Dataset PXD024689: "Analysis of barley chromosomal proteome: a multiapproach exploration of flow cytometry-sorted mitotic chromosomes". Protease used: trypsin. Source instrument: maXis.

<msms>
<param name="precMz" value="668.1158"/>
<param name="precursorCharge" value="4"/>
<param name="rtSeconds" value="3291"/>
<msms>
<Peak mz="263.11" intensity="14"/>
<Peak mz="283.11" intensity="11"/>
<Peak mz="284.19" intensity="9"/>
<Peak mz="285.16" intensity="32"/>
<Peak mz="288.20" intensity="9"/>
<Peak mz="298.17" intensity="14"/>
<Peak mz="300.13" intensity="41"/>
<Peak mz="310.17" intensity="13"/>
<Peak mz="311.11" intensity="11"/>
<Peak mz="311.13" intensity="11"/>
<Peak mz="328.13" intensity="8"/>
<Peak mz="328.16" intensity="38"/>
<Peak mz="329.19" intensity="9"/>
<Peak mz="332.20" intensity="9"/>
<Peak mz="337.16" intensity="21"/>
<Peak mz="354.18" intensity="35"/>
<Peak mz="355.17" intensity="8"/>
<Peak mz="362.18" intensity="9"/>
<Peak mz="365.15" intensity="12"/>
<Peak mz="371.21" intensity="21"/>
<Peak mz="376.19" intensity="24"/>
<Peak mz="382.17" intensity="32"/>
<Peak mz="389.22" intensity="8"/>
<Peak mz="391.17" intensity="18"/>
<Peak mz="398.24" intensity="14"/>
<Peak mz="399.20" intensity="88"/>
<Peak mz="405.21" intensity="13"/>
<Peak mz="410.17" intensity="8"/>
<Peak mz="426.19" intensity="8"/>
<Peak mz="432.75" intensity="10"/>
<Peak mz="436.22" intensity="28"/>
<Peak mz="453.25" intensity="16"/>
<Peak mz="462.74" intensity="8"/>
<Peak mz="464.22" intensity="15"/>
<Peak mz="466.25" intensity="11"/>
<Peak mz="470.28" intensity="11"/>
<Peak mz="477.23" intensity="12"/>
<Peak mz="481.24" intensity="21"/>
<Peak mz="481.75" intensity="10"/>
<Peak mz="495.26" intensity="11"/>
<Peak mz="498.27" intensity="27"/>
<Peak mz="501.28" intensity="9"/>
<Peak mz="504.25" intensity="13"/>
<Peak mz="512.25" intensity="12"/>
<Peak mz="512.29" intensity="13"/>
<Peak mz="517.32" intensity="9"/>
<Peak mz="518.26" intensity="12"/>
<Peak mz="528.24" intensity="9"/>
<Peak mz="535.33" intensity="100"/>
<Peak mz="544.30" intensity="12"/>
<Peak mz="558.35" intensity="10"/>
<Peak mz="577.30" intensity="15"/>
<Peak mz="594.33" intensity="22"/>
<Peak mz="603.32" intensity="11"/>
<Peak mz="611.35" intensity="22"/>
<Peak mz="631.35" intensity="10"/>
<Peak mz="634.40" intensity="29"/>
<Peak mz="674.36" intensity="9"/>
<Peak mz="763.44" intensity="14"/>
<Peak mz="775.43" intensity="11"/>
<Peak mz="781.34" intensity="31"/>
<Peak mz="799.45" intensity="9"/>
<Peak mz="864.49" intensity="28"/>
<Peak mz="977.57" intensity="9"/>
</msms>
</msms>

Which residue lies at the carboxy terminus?
Lysine (K).

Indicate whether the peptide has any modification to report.
No reportable modification.

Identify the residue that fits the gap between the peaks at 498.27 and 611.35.
gap=113.08; residue=leucine or isoleucine (L/I); residue mass=113.08

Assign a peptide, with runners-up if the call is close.
VNNAVLFDQATYDKLLTEVPKYK 0.99

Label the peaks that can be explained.
285.16 -> internal NAV, 300.13 -> internal NNA, 310.17 -> y2, 311.13 -> b3-NH3, 328.16 -> b3, 371.21 -> a4, 376.19 -> internal LFD, 382.17 -> b4-NH3, 389.22 -> internal PKY, 398.24 -> internal NAVL, 399.20 -> b4, 432.75 -> y7++, 464.22 -> internal QATY, 481.24 -> b5-NH3, 498.27 -> b5, 504.25 -> internal LFDQ, 517.32 -> y4-H2O, 535.33 -> y4, 594.33 -> b6-NH3, 611.35 -> b6, 634.40 -> y5, 763.44 -> y6, 799.45 -> y13++, 864.49 -> y7, 977.57 -> y8

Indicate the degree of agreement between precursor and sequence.
The error is +8.6 ppm, given a calculated m/z of 668.1101.

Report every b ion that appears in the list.
b3, b4, b5 and b6.